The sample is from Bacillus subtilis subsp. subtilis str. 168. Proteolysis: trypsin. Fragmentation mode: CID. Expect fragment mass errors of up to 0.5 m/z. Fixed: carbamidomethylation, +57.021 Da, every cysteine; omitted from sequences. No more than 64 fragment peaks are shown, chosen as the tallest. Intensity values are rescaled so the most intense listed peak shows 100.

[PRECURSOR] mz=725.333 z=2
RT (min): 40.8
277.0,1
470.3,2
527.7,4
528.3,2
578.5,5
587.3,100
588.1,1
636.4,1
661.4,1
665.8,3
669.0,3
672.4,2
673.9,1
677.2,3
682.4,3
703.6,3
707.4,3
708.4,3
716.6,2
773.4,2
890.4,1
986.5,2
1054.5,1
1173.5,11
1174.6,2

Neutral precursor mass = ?
The calculation (m/z − 1.00728) × 2 returns 1448.651 Da.

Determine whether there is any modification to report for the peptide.
No.

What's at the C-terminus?
Threonine, written T.

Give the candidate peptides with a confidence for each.
IYPGENVGRGGDDT
Conf.: very high

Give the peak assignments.
y12-H2O++ = 578.5, y12++ = 587.3, b13++ = 665.8, y13++ = 669.0, y7 = 677.2, prec-H2O++ = 716.6, b7 = 773.4, b9 = 986.5, y12 = 1173.5, y12 iso1 = 1174.6